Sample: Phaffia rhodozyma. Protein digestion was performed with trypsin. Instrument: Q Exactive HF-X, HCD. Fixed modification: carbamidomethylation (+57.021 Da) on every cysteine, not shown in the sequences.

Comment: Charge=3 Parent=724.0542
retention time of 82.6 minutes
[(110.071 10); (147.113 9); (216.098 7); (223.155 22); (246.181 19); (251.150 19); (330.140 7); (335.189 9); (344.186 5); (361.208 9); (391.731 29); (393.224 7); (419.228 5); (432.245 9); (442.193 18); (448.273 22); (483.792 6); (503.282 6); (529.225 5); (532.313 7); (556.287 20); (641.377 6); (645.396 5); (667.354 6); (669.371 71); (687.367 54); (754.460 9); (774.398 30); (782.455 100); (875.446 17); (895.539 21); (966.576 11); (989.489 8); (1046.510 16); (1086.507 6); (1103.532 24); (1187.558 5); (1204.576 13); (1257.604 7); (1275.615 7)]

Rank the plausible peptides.
HIAAYLLLATGGNTSPSAADVK (secure, 99%)

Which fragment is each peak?
110.071 [Imm-H], 147.113 [y1+], 216.098 [int(NT)], 223.155 [a2+], 246.181 [y2+], 251.150 [b2+], 330.140 [int(TGGN)], 335.189 [b6++], 344.186 [y7++], 361.208 [y3+], 391.731 [b7++], 393.224 [b4+], 419.228 [int(IAAY)], 432.245 [y4+], 442.193 [int(PSAAD)], 448.273 [b8++], 483.792 [b9++], 503.282 [y5+], 556.287 [b5+], 641.377 [a6+], 669.371 [b6+], 687.367 [y7+], 754.460 [a7+], 774.398 [y8+], 782.455 [b7+], 875.446 [y9+], 895.539 [b8+], 966.576 [b9+], 989.489 [y10+], 1046.510 [y11+], 1086.507 [y12-NH3+], 1103.532 [y12+], 1187.558 [y13-NH3+], 1204.576 [y13+], 1257.604 [y14-H2O+], 1275.615 [y14+]